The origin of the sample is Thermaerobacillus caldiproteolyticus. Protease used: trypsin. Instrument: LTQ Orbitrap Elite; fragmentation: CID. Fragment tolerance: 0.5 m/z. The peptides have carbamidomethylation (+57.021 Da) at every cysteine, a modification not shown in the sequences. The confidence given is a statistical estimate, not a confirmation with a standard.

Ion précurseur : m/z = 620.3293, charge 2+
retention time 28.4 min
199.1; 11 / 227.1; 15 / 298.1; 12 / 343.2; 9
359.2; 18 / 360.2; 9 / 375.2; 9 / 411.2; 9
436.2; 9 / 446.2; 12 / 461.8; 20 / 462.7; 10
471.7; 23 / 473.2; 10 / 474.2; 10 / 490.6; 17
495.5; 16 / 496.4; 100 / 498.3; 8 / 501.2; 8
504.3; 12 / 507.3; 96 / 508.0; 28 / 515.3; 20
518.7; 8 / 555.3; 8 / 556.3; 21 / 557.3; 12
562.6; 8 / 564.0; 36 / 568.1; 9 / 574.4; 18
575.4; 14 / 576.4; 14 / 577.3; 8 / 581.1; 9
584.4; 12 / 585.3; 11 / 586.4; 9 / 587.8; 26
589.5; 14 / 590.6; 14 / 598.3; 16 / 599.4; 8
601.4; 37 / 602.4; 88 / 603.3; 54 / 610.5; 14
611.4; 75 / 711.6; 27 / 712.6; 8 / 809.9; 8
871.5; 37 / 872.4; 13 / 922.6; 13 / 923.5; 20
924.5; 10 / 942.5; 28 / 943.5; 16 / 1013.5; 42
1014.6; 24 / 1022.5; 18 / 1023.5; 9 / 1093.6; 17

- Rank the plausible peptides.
  LLAACHQEVAK
Assignment confidence: near certain

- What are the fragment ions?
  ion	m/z
y9^2	507.3
p-H2O^2	611.4
y9	1013.5
y7	871.5
y10^2	564.0
y8	942.5
y6	711.6
y9+i	1014.6
y5-H2O	556.3
b8	923.5
b9	1022.5
y5	574.4
b10	1093.6
y8+i	943.5
b2	227.1
y7+i	872.4
y4	446.2
b9+i	1023.5
y6+i	712.6
y9-H2O^2	498.3
a5	501.2

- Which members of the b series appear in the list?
  b2, b8, b9 and b10.

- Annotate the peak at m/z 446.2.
  Identity of m/z 446.2: y4 - the last 4 residues (EVAK), charge 1+.